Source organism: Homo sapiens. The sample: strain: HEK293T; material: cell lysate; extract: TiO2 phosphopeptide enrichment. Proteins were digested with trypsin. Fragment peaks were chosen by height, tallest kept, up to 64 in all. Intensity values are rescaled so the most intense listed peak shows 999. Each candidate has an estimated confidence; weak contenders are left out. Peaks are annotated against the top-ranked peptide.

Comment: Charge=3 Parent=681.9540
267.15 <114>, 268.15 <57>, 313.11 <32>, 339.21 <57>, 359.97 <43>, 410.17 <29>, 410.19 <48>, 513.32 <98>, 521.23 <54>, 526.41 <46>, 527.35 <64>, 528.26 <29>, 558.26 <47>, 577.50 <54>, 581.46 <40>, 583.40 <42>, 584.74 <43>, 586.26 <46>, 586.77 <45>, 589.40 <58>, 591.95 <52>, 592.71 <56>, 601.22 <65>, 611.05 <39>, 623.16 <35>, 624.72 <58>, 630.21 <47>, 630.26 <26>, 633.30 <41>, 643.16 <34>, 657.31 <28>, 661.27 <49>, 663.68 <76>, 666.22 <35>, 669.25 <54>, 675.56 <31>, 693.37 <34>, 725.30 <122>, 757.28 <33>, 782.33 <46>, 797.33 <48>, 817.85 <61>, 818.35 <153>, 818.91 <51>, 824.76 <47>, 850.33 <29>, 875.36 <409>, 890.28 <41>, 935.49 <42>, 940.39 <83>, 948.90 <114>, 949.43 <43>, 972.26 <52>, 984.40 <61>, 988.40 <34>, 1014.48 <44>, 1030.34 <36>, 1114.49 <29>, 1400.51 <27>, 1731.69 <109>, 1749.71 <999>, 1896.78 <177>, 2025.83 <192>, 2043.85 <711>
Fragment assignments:
513.32	y5
1114.49	y9
586.26	y10++ +G
725.30	y12++ +YD
782.33	y13++ +N
817.85	y14++ +A
1749.71	y15 +D
875.36	y15++
1896.78	y16 +F
948.90	y16++
410.17	b3 +FFD
1731.69	y15-H2O
940.39	y16-NH3++
521.23	b9-NH3++
757.28	b12-H2O++
267.15	a2
2043.85	precursor
Top candidate: FFDANYDGKDY(+79.97)DPVAAR (confidence 0.98)
Mods: phosphorylation on Y11 | Monoisotopic mass: 2042.8411 Da | Intensity explained: 58% | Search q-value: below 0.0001 | Source protein: Microtubule-associated protein RP/EB family member 1 (MAPRE1, Q15691) | Species: Homo sapiens | Neutral mass: 2042.840 Da | Residues whose order the peaks leave open: Y6-D7, K9-D12, P13-R17